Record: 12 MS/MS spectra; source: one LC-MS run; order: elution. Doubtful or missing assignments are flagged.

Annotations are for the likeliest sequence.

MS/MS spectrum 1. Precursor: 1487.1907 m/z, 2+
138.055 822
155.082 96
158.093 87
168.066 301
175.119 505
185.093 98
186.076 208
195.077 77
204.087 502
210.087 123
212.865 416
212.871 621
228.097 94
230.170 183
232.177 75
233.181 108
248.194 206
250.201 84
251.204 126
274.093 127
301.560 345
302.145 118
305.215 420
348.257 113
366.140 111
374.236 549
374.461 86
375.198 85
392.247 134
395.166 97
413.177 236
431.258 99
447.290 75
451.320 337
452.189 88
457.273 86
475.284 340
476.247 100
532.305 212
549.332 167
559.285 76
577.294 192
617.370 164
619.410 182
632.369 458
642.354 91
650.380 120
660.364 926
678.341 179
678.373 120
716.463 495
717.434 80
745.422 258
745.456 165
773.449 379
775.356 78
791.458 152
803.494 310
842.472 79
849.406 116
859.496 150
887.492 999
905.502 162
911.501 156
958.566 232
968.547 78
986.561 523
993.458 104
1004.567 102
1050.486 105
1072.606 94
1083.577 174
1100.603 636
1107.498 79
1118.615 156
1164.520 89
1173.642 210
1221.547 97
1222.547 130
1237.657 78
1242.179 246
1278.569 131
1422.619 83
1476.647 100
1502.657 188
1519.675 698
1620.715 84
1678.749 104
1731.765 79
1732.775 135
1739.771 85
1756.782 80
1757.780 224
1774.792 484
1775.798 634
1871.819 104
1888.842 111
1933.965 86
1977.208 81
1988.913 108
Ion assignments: [(175.119, "y1"), (375.198, "y3"), (476.247, "y4"), (577.294, "y5"), (678.341, "y6"), (849.406, "y8"), (993.458, "y10"), (1050.486, "y11"), (1107.498, "y12"), (1164.520, "y13"), (1221.547, "y14"), (1278.569, "y15"), (1422.619, "y17"), (1519.675, "y18"), (1620.715, "y19"), (1774.792, "y21"), (1888.842, "y22"), (158.093, "y1-NH3"), (559.285, "y5-H2O"), (775.356, "y7-NH3"), (1502.657, "y18-NH3"), (1756.782, "y21-H2O"), (1757.780, "y21-NH3"), (1871.819, "y22-NH3"), (475.284, "b2-H3PO4"), (532.305, "b3-H3PO4"), (660.364, "b4-H3PO4"), (773.449, "b5-H3PO4"), (887.492, "b6-H3PO4"), (986.561, "b7-H3PO4"), (1100.603, "b8-H3PO4"), (413.177, "internal-PGSGGG"), (305.215, "tag ion"), (1222.547, "y14 M+1"), (1775.798, "y21 M+1")]
Proposed peptide: (+304.21)-S(+79.97)TGQLNVNPGTPGSGGGGGGSGNTTTAER isolated at M+1
How sure: 60%
Not ruled out: (+304.21)-ST(+79.97)GQLNVNPGTPGSGGGGGGSGNTTTAER isolated at M+1 - 40%
Positional isomers that this scan does not fully resolve.
Observed mass: 2972.367 Da (M+1 peak)

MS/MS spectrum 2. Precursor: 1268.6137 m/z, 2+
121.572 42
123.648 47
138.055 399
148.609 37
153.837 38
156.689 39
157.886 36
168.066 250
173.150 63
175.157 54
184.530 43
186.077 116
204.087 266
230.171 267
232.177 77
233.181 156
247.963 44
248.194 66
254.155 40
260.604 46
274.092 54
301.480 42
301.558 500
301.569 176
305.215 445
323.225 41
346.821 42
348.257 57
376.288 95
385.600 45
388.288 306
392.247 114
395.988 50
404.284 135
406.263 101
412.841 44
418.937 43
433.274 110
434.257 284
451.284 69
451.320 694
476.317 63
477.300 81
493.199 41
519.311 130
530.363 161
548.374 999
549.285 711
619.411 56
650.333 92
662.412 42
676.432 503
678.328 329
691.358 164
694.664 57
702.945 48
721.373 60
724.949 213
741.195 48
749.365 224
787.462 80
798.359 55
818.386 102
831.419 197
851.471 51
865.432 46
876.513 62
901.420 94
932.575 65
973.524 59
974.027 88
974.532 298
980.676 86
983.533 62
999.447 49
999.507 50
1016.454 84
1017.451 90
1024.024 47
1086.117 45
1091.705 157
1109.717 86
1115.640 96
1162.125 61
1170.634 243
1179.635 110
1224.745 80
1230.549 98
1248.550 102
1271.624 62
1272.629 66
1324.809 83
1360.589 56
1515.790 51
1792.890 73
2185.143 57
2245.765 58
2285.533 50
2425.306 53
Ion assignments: [(451.320, "y1"), (548.374, "y2"), (980.676, "y3"), (1109.717, "y4"), (1224.745, "y5"), (662.412, "y6++"), (434.257, "b1"), (549.285, "b2"), (678.328, "b3"), (749.365, "b4"), (530.363, "y2-H2O"), (1091.705, "y4-H2O"), (818.386, "b5-H3PO4"), (406.263, "a1"), (650.333, "a3"), (721.373, "a4"), (305.215, "tag ion")]
Proposed peptide: (+304.21)-EDEAS(+79.97)T(+79.97)DVDEK(+304.21)PK(+304.21) isolated at M+1
How sure: 99%
Share of listed intensity explained: 36%; Observed mass: 2535.213 Da (M+1 peak)

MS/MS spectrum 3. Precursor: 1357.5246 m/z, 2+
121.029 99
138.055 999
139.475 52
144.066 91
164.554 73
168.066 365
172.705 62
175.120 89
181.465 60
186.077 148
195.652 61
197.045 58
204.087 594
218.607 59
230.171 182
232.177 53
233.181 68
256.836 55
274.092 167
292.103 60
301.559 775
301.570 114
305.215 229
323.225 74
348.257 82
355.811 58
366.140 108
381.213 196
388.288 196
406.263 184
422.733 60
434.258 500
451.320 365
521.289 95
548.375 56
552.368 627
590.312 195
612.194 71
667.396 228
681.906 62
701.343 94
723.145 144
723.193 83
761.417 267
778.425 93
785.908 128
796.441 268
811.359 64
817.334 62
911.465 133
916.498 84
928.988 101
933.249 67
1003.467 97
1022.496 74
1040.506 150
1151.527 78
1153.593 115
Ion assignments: [(451.320, "y1"), (552.368, "y2"), (667.396, "y3"), (796.441, "y4"), (911.465, "y5"), (1040.506, "y6"), (1153.593, "y7"), (434.258, "b1"), (521.289, "b2"), (817.334, "b4"), (778.425, "y4-H2O"), (1022.496, "y6-H2O"), (590.312, "b3-H3PO4"), (406.263, "a1"), (305.215, "tag ion")]
Proposed peptide: (+304.21)-ESS(+79.97)ES(+79.97)T(+79.97)NT(+79.97)TIEDEDTK(+304.21)
How sure: 35%
Not ruled out: (+304.21)-ESS(+79.97)ES(+79.97)TNT(+79.97)T(+79.97)IEDEDTK(+304.21) - 25%; (+304.21)-ESS(+79.97)ES(+79.97)T(+79.97)NTT(+79.97)IEDEDTK(+304.21) - 20%; (+304.21)-ESS(+79.97)EST(+79.97)NT(+79.97)T(+79.97)IEDEDTK(+304.21) - 15%
Positional isomers that this scan does not fully resolve.
Observed mass: 2713.035 Da

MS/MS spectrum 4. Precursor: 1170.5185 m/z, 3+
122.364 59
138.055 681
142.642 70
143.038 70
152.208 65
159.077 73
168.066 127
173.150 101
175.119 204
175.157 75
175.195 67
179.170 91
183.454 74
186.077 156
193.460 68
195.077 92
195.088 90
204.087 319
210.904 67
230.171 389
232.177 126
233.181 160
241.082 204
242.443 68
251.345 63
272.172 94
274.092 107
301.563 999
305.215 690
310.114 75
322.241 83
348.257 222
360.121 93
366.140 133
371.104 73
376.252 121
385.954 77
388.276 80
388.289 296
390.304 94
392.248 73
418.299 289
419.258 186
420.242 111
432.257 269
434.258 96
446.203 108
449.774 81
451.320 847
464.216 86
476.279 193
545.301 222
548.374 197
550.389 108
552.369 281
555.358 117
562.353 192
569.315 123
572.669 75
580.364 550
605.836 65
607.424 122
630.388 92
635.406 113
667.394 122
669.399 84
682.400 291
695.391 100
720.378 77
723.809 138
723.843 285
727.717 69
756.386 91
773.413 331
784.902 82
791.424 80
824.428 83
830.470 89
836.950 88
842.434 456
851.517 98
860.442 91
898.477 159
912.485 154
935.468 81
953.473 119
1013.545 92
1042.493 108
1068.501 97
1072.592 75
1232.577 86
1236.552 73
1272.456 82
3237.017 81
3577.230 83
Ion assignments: [(451.320, "y1"), (580.364, "y2"), (695.391, "y3"), (824.428, "y4"), (953.473, "y5"), (1068.501, "y6"), (419.258, "b1"), (476.279, "b2"), (562.353, "y2-H2O"), (935.468, "y5-H2O"), (545.301, "b3-H3PO4"), (773.413, "b5-H3PO4"), (305.215, "tag ion")]
Proposed peptide: (+304.21)-NGS(+79.97)LDS(+79.97)PGK(+304.21)QDAEDEEDEEDEK(+304.21) isolated at M+1
How sure: 90%
Share of listed intensity explained: 24%; Observed mass: 3508.534 Da (M+1 peak)

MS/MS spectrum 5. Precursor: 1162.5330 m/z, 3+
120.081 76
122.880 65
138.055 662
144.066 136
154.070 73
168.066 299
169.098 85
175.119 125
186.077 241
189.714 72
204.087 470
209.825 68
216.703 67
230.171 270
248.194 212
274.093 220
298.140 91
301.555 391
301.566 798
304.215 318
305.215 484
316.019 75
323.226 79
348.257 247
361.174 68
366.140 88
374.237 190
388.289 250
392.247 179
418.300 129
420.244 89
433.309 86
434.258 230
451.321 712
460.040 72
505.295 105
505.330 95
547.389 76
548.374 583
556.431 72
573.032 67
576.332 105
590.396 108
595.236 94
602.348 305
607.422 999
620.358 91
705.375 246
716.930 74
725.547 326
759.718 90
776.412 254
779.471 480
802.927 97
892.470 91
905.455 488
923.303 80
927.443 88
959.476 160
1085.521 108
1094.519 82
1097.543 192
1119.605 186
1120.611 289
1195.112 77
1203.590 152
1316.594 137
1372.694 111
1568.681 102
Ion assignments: [(451.321, "y1"), (548.374, "y2"), (434.258, "b1"), (505.295, "b2"), (576.332, "b3"), (705.375, "b4"), (776.412, "b5"), (905.455, "b6"), (433.309, "y1-H2O"), (305.215, "tag ion")]
Proposed peptide: (+304.21)-EAAEAEPAEPSSPAAEAEGASASS(+79.97)TSS(+79.97)PK(+304.21) isolated at M+1
How sure: 10%
Not ruled out: (+304.21)-EAAEAEPAEPSS(+79.97)PAAEAEGASASSTSS(+79.97)PK(+304.21) isolated at M+1 - 10%; (+304.21)-EAAEAEPAEPSSPAAEAEGASAS(+79.97)STSS(+79.97)PK(+304.21) isolated at M+1 - 10%; (+304.21)-EAAEAEPAEPSSPAAEAEGASASST(+79.97)SS(+79.97)PK(+304.21) isolated at M+1 - 10%
Positional isomers that this scan does not fully resolve.
Observed mass: 3484.577 Da (M+1 peak)

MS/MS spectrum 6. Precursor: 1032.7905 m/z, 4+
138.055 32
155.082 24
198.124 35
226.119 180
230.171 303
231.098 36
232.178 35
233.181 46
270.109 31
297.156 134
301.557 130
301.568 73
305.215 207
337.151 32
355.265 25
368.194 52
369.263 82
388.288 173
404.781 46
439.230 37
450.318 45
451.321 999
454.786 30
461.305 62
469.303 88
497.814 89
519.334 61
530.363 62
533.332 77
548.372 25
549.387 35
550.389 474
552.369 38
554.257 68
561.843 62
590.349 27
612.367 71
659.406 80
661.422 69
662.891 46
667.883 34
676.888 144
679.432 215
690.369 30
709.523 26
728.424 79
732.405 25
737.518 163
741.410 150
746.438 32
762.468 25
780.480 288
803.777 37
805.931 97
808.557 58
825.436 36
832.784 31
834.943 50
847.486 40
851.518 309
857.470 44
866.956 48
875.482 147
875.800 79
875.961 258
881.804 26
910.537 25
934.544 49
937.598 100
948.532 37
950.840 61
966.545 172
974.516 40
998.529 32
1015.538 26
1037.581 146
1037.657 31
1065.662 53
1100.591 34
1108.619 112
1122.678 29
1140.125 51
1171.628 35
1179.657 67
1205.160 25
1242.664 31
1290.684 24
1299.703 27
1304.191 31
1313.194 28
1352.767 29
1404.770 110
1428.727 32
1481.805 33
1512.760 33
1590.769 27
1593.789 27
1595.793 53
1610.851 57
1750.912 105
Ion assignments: [(451.321, "y1"), (550.389, "y2"), (679.432, "y3"), (780.480, "y4"), (851.518, "y5"), (966.545, "y6"), (1037.581, "y7"), (1108.619, "y8"), (1179.657, "y9"), (1404.770, "y11"), (1140.125, "y16++"), (737.518, "b1"), (369.263, "b1++"), (808.557, "b2"), (404.781, "b2++"), (937.598, "b3"), (469.303, "b3++"), (497.814, "b4++"), (1065.662, "b5"), (533.332, "b5++"), (1122.678, "b6"), (561.843, "b6++"), (612.367, "b7++"), (1352.767, "b8"), (676.888, "b8++"), (1481.805, "b9"), (741.410, "b9++"), (1610.851, "b10"), (805.931, "b10++"), (661.422, "y3-H2O"), (762.468, "y4-H2O"), (948.532, "y6-H2O"), (1290.684, "y10-NH3"), (667.883, "b8-H2O++"), (732.405, "b9-H2O++"), (825.436, "b11-H2O++"), (1750.912, "b12-H3PO4"), (875.961, "b12-H3PO4++"), (1205.160, "b15-H3PO4++"), (1313.194, "b17-H3PO4++"), (709.523, "a1"), (1037.657, "a5"), (198.124, "internal-PQ-CO"), (226.119, "internal-PQ"), (231.098, "internal-TE"), (297.156, "internal-PQA"), (368.194, "internal-PQAA"), (439.230, "internal-PQAAA"), (530.363, "internal-PK(+304.21)"), (554.257, "internal-PQAAAD"), (659.406, "internal-PK(+304.21)E"), (746.438, "internal-PK(+304.21)ES"), (875.482, "internal-PK(+304.21)ESE"), (305.215, "tag ion")]
Proposed peptide: (+304.21)-K(+304.21)AEGAGTEEEGT(+79.97)PK(+304.21)ESEPQAAADATEVK(+304.21) isolated at M+1
How sure: 99%
Share of listed intensity explained: 73%; Observed mass: 4127.133 Da (M+1 peak)

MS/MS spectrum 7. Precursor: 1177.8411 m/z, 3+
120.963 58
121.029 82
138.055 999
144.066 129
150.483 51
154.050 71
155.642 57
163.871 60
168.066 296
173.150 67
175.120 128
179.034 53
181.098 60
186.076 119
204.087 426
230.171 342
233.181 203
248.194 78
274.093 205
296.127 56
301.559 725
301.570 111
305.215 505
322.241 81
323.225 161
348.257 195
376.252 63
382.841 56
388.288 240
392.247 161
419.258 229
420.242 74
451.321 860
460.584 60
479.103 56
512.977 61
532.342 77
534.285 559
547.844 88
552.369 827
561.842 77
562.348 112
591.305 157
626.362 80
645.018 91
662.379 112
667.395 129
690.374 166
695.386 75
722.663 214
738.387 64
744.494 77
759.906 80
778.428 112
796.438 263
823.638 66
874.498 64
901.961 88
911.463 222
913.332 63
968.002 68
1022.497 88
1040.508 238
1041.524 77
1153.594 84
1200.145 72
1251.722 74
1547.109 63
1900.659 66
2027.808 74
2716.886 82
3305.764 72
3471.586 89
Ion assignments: [(451.321, "y1"), (552.369, "y2"), (667.395, "y3"), (796.438, "y4"), (911.463, "y5"), (1040.508, "y6"), (1153.594, "y7"), (419.258, "b1"), (534.285, "b2"), (591.305, "b3"), (690.374, "b4"), (561.842, "b5++"), (1251.722, "b6"), (626.362, "b6++"), (778.428, "y4-H2O"), (1022.497, "y6-H2O"), (662.379, "a4"), (305.215, "tag ion")]
Proposed peptide: (+304.21)-NDGVK(+304.21)ES(+79.97)S(+79.97)ES(+79.97)T(+79.97)NTTIEDEDTK(+304.21)
How sure: 15%
Not ruled out: (+304.21)-NDGVK(+304.21)ES(+79.97)S(+79.97)ES(+79.97)TNT(+79.97)TIEDEDTK(+304.21) - 10%; (+304.21)-NDGVK(+304.21)ESS(+79.97)ES(+79.97)T(+79.97)NT(+79.97)TIEDEDTK(+304.21) - 10%; (+304.21)-NDGVK(+304.21)ES(+79.97)S(+79.97)EST(+79.97)NT(+79.97)TIEDEDTK(+304.21) - 5%
Positional isomers that this scan does not fully resolve.
Observed mass: 3530.501 Da

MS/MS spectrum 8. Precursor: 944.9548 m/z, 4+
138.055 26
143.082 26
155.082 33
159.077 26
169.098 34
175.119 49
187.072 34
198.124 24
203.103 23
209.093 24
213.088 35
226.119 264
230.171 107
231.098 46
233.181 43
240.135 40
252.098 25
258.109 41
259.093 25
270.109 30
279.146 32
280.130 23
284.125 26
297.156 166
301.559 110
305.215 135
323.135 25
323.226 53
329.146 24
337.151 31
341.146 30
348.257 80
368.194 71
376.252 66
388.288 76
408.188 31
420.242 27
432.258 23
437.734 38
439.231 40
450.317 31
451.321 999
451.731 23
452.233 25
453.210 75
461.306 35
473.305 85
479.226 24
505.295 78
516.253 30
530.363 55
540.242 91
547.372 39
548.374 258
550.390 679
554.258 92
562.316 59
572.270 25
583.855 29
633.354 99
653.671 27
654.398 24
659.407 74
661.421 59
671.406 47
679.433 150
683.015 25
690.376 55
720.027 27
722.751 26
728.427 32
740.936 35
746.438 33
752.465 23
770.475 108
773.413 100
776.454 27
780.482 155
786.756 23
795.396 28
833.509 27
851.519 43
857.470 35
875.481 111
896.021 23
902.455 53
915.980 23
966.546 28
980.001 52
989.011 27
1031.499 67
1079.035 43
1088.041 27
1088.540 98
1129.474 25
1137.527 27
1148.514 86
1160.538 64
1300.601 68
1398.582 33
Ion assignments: [(451.321, "y1"), (550.390, "y2"), (679.433, "y3"), (780.482, "y4"), (851.519, "y5"), (966.546, "y6"), (376.252, "b1"), (505.295, "b2"), (562.316, "b3"), (633.354, "b4"), (690.376, "b5"), (1129.474, "b8"), (661.421, "y3-H2O"), (833.509, "y5-H2O"), (773.413, "b6-H3PO4"), (902.455, "b7-H3PO4"), (1031.499, "b8-H3PO4"), (1160.538, "b9-H3PO4"), (1398.582, "b11-H3PO4"), (348.257, "a1"), (143.082, "internal-AA"), (159.077, "internal-EG-CO"), (187.072, "internal-EG"), (198.124, "internal-PQ-CO"), (203.103, "internal-TE-CO"), (213.088, "internal-TE-H2O"), (226.119, "internal-PQ"), (231.098, "internal-TE"), (258.109, "internal-EGA"), (259.093, "internal-EE"), (297.156, "internal-PQA"), (329.146, "internal-AAAD"), (368.194, "internal-PQAA"), (439.231, "internal-PQAAA"), (530.363, "internal-PK(+304.21)"), (554.258, "internal-PQAAAD"), (659.407, "internal-PK(+304.21)E"), (746.438, "internal-PK(+304.21)ES"), (875.481, "internal-PK(+304.21)ESE"), (305.215, "tag ion")]
Proposed peptide: (+304.21)-AEGAGT(+79.97)EEEGT(+79.97)PK(+304.21)ESEPQAAADATEVK(+304.21) isolated at M+2
How sure: 65%
Not ruled out: (+304.21)-AEGAGT(+79.97)EEEGTPK(+304.21)ES(+79.97)EPQAAADATEVK(+304.21) isolated at M+2 - 35%
Positional isomers that this scan does not fully resolve.
Observed mass: 3775.790 Da (M+2 peak)

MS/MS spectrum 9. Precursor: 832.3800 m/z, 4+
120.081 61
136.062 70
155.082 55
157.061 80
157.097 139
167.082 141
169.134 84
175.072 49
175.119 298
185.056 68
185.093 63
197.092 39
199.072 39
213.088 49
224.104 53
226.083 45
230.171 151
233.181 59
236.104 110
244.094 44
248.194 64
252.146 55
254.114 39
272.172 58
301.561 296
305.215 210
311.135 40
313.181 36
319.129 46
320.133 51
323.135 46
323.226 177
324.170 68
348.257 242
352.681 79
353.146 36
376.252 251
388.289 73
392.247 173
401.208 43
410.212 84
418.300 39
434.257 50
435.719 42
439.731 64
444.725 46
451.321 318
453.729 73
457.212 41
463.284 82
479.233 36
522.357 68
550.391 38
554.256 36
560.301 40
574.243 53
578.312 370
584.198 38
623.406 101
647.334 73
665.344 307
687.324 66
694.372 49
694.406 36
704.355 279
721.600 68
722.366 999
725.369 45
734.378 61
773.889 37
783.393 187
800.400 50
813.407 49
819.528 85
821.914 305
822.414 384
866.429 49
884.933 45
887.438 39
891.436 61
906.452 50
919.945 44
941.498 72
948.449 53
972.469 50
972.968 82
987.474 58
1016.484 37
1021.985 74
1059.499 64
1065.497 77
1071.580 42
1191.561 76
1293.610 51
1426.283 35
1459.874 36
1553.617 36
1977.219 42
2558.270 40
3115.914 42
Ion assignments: [(175.119, "y1"), (574.243, "y4"), (687.324, "y5"), (1191.561, "y9"), (821.914, "y13++"), (376.252, "b1"), (463.284, "b2"), (578.312, "b3"), (665.344, "b4"), (722.366, "b5"), (906.452, "b7"), (813.407, "y13-NH3++"), (560.301, "b3-H2O"), (647.334, "b4-H2O"), (704.355, "b5-H2O"), (348.257, "a1"), (694.372, "a5"), (120.081, "Imm-F"), (305.215, "tag ion"), (822.414, "y13++ M+1")]
Proposed peptide: [+304.2071]-ASDSGPSSSSSSSSS[+79.9663]PPRTPFPYITC[+58.0055]HR isolated at M+2
How sure: 25%
Not ruled out: [+304.2071]-ASDSGPSS[+79.9663]SSSSSSSPPRTPFPYITC[+58.0055]HR isolated at M+2 - 15%; [+304.2071]-ASDSGPSSS[+79.9663]SSSSSSPPRTPFPYITC[+58.0055]HR isolated at M+2 - 10%; [+304.2071]-ASDSGPSSSS[+79.9663]SSSSSPPRTPFPYITC[+58.0055]HR isolated at M+2 - 10%
Positional isomers that this scan does not fully resolve.
Observed mass: 3325.491 Da (M+2 peak)

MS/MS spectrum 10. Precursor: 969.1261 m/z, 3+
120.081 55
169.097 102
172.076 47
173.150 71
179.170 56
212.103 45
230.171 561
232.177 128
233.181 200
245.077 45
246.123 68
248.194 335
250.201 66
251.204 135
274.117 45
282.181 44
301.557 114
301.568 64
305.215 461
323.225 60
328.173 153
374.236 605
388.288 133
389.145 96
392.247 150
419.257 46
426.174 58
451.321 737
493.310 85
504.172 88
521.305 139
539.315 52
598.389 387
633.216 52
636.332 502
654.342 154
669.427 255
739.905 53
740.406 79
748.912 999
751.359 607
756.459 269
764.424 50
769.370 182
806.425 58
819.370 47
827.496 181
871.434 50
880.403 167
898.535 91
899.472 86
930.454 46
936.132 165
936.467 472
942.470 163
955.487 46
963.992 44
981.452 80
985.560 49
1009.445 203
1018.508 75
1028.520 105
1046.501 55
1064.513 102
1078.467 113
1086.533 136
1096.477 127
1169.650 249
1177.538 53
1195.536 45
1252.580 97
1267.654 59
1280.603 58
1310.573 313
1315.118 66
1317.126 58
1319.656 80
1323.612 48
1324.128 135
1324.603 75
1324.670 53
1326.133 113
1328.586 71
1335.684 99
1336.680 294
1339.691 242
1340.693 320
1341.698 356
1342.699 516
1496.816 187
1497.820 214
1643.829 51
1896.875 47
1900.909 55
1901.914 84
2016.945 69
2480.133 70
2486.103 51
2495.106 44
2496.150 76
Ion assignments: [(451.321, "y1"), (598.389, "y2"), (669.427, "y3"), (756.459, "y4"), (827.496, "y5"), (898.535, "y6"), (985.560, "y7"), (1169.650, "y9"), (1496.816, "y12"), (748.912, "y12++"), (806.425, "y13++"), (899.472, "y15++"), (963.992, "y16++"), (1028.520, "y17++"), (739.905, "y12-H2O++"), (740.406, "y12-NH3++"), (955.487, "y16-NH3++"), (521.305, "b2-H3PO4"), (636.332, "b3-H3PO4"), (751.359, "b4-H3PO4"), (880.403, "b5-H3PO4"), (1009.445, "b6-H3PO4"), (1096.477, "b7-H3PO4"), (1195.536, "b8-H3PO4"), (1310.573, "b9-H3PO4"), (819.370, "b12-H3PO4++"), (936.132, "prec-H3PO4+++"), (328.173, "internal-GNR"), (120.081, "Imm-F"), (305.215, "tag ion"), (936.467, "prec-H3PO4+++ M+1"), (1497.820, "y12 M+1")]
Proposed peptide: (+304.21)-S(+79.97)FDDEESVDGNRPSSAASAFK(+304.21) isolated at M+1
How sure: 98%
Share of listed intensity explained: 48%; Observed mass: 2904.356 Da (M+1 peak)

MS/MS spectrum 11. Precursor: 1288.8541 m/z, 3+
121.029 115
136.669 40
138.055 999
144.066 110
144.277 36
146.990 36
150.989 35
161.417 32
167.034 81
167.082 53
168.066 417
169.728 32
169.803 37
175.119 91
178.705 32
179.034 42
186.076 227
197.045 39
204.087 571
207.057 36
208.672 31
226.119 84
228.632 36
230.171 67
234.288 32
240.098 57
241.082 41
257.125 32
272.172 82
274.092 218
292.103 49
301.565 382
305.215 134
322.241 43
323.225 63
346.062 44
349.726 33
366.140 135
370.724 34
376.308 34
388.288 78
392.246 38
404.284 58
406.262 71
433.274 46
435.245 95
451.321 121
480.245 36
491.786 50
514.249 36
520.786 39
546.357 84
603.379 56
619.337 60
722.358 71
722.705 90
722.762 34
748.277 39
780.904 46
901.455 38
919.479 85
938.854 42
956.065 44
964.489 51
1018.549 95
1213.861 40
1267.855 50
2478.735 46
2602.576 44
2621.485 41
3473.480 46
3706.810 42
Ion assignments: [(175.119, "y1"), (272.172, "y2"), (722.358, "y6"), (619.337, "b3"), (919.479, "b7"), (1018.549, "b8"), (305.215, "tag ion")]
Proposed peptide: (+304.21)-AQDATAGVLWNEEDT(+79.97)DEDEDDDGVS(+79.97)PESHPR isolated at M+1
How sure: 50%
Not ruled out: (+304.21)-AQDATAGVLWNEEDTDEDEDDDGVS(+79.97)PES(+79.97)HPR isolated at M+1 - 5%
Positional isomers that this scan does not fully resolve.
Observed mass: 3863.540 Da (M+1 peak)

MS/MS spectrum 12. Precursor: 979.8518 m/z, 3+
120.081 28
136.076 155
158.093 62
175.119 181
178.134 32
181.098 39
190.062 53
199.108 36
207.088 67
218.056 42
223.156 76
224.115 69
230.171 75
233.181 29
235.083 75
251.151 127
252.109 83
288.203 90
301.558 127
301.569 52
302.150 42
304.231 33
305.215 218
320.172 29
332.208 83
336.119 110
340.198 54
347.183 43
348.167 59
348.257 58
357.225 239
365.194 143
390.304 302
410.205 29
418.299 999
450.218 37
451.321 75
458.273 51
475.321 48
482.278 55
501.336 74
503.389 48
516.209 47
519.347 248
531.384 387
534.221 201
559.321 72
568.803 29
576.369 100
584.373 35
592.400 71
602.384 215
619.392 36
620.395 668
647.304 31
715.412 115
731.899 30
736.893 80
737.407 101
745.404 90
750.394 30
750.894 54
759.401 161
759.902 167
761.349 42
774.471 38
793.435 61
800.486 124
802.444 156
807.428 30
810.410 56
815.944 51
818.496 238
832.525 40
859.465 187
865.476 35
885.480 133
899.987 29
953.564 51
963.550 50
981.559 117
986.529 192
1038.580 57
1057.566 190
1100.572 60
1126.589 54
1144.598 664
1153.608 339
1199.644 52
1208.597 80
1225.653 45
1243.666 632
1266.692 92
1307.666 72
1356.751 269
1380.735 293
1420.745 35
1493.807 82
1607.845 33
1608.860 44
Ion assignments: [(175.119, "y1"), (288.203, "y2"), (357.225, "y3"), (458.273, "y4"), (559.321, "y5"), (715.412, "y7"), (802.444, "y8"), (1208.597, "y12"), (1307.666, "y13"), (1420.745, "y14"), (418.299, "b1"), (519.347, "b2"), (620.395, "b3"), (818.496, "b5"), (981.559, "b6"), (1038.580, "b7"), (1153.608, "b8"), (1266.692, "b9"), (1380.735, "b10"), (759.401, "b11++"), (815.944, "b12++"), (865.476, "b13++"), (158.093, "y1-NH3"), (340.198, "y3-NH3"), (885.480, "y9-CH4SO"), (1057.566, "y11-CH4SO"), (1144.598, "y12-CH4SO"), (1243.666, "y13-CH4SO"), (1356.751, "y14-CH4SO"), (1493.807, "y15-CH4SO"), (1607.845, "y16-CH4SO"), (501.336, "b2-H2O"), (602.384, "b3-H2O"), (800.486, "b5-H2O"), (963.550, "b6-H2O"), (750.394, "b11-H2O++"), (750.894, "b11-NH3++"), (807.428, "b12-NH3++"), (899.987, "b14-H2O++"), (986.529, "b16-NH3++"), (390.304, "a1"), (592.400, "a3"), (953.564, "a6"), (181.098, "internal-TP-H2O"), (199.108, "internal-TP"), (223.156, "internal-HL-CO"), (224.115, "internal-NH-CO"), (251.151, "internal-HL"), (252.109, "internal-NH"), (336.119, "internal-YGD"), (365.194, "internal-LNH"), (534.221, "internal-PTYGD"), (647.304, "internal-PTYGDL"), (136.076, "Imm-Y"), (305.215, "tag ion"), (759.902, "b11++ M+1"), (1608.860, "y16-CH4SO M+1")]
Proposed peptide: (+304.21)-LTTPTYGDLNHLVSATM(+15.99)SGVTTS(-18.01)LR
How sure: 90%
Share of listed intensity explained: 77%; Observed mass: 2936.534 Da

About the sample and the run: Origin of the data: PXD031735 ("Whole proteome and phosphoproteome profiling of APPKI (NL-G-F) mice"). The sample was obtained from Mus musculus. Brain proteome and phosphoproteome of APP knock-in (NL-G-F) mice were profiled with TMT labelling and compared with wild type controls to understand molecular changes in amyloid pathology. Digestion enzyme: trypsin. Data were collected with HCD fragmentation on Q Exactive HF.